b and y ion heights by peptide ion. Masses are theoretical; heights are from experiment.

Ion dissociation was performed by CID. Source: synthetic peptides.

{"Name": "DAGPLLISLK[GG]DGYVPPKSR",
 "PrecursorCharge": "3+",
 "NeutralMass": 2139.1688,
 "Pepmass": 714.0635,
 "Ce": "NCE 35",
 "mz": [244.093,262.151,292.679,341.146,342.214,390.246,423.745,452.256,454.230,487.299,509.769,561.830,567.314,584.352,619.343,630.838,647.854,680.398,683.420,687.380,729.385,730.896,767.430,778.920,787.438,827.446,843.981,846.483,875.972,880.514,900.523,903.505,940.020,949.049,977.560,983.536,1018.532,1122.652,1237.679,1556.832],
 "intensity": [2,2,10,2,2,2,2,9,7,7,4,1,17,45,9,12,5,13,9,27,2,31,2,4,100,6,21,2,2,2,10,5,2,15,26,1,5,1,2,2],
 "ion": ["b3+","y2+","y5++","b4+","y6++","y3+","y7++","y8++","b5+","y4+","y9++","b10++","b6+","y5+","b11++","y10++","b12++","b7+","y6+","y11++","b13++","y12++","b8+","b14++","y13++","b15++","y14++","y7+","b16++","b9+","y15++","y8+","b17++","y16++","y17++","b18++","y9+","b10+","b11+","b14+"]}

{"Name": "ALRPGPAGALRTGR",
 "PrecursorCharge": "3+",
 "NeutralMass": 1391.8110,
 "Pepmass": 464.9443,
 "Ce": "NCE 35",
 "mz": [175.119,185.128,232.140,296.682,301.690,332.200,333.188,337.209,341.230,360.711,365.720,396.230,401.238,438.282,449.764,452.772,478.275,489.289,495.304,526.802,530.822,581.346,592.357,602.373,604.852,609.857,663.394,720.415,791.452],
 "intensity": [3,3,1,2,2,2,8,1,17,5,2,6,2,2,5,21,5,2,9,100,3,2,1,3,2,7,4,7,6],
 "ion": ["y1+","b2+","y2+","b6++","y5++","b7++","y3+","y6++","b3+","b8++","y7++","b9++","y8++","b4+","y9++","b10++","y10++","y4+","b5+","y11++","b11++","b12++","b6+","y5+","y12++","b13++","b7+","b8+","b9+"]}

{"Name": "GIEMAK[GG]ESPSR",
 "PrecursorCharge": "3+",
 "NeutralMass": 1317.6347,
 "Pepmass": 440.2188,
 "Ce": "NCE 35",
 "mz": [171.113,175.119,180.106,223.622,262.151,288.143,300.155,359.204,372.689,409.212,431.196,444.730,446.236,480.726,502.233,510.251,529.253,572.769,575.278,631.314,744.371,873.413],
 "intensity": [15,2,2,3,3,2,6,34,11,22,17,1,11,18,14,19,3,2,100,1,2,1],
 "ion": ["b2+","y1+","y3++","y4++","y2+","y5++","b3+","y3+","b6++","y6++","b4+","y7++","y4+","b8++","b5+","y8++","b9++","b10++","y5+","y10++","b6+","b7+"]}

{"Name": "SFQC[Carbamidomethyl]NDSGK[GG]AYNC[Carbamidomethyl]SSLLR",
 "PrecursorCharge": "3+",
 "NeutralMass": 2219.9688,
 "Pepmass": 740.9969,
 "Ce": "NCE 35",
 "mz": [235.108,288.203,363.166,368.195,401.287,425.216,488.319,506.748,523.197,542.266,569.733,575.351,605.251,637.240,663.335,686.783,691.846,735.382,752.267,792.875,823.820,839.299,849.425,867.336,896.320,929.912,967.394,993.941,1012.488,1023.936,1083.525,1138.458,1209.495,1372.559],
 "intensity": [4,3,5,2,4,5,10,13,5,7,5,22,8,3,100,6,7,11,6,9,7,4,45,3,2,31,2,40,20,6,13,5,6,1],
 "ion": ["b2+","y2+","b3+","y6++","y3+","y7++","y4+","y8++","b4+","y9++","b9++","y5+","b10++","b5+","y10++","b11++","y11++","y6+","b6+","y13++","b13++","b7+","y7+","b14++","b8+","y15++","b16++","y16++","y8+","b17++","y9+","b9+","b10+","b11+"]}

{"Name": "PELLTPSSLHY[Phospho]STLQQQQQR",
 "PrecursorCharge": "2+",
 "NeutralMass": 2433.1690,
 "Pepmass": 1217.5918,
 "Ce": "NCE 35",
 "mz": [431.236,554.318,559.295,687.353,748.836,815.412,848.894,874.419,892.410,928.496,938.519,940.936,991.460,1029.544,1048.002,1066.507,1075.578,1104.544,1116.576,1169.065,1318.608,1359.605,1405.640,1496.664,1506.688,1609.748,1619.772,1696.780,1747.830,1783.812,1875.889,1880.865,1981.913],
 "intensity": [2,3,4,8,2,14,3,1,10,7,2,34,24,7,6,1,7,18,18,100,7,11,3,14,2,3,6,5,7,7,2,22,2],
 "ion": ["y3+","b5+","y4+","y5+","y11++","y6+","y13++","b15++","y14++","y7+","b9+","y15++","y16++","y8+","y17++","b18++","b10+","y18++","y9+","y19++","b11+","y10+","b12+","y11+","b13+","y12+","b14+","y13+","b15+","y14+","b16+","y15+","y16+"]}

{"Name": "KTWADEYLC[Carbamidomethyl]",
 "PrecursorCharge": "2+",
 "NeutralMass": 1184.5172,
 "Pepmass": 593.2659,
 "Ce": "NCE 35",
 "mz": [179.048,230.150,292.133,301.650,416.229,447.703,455.196,487.266,504.245,584.238,602.293,699.265,731.336,770.303,894.399,956.382,1007.483],
 "intensity": [25,3,23,1,5,2,11,11,6,40,7,5,13,5,31,4,100],
 "ion": ["y1+","b2+","y2+","b5++","b3+","b7++","y3+","b4+","b8++","y4+","b5+","y5+","b6+","y6+","b7+","y7+","b8+"]}

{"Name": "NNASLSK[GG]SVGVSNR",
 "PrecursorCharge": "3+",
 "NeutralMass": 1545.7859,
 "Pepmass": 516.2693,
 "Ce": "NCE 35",
 "mz": [175.119,266.646,289.162,300.130,316.180,359.696,376.194,387.162,415.212,458.728,475.262,480.765,500.246,508.262,532.284,536.773,586.307,587.278,624.339,629.823,631.352,659.857,686.844,716.879,718.384,829.416,916.448],
 "intensity": [1,1,9,2,5,3,22,2,6,14,21,4,16,54,100,23,17,14,3,16,10,6,2,5,5,2,2],
 "ion": ["y1+","y5++","y2+","b3+","y6++","y7++","y3+","b4+","b7++","b8++","y4+","y8++","b5+","b9++","y5+","b10++","b11++","b6+","y11++","b12++","y6+","y12++","b13++","y13++","y7+","b7+","b8+"]}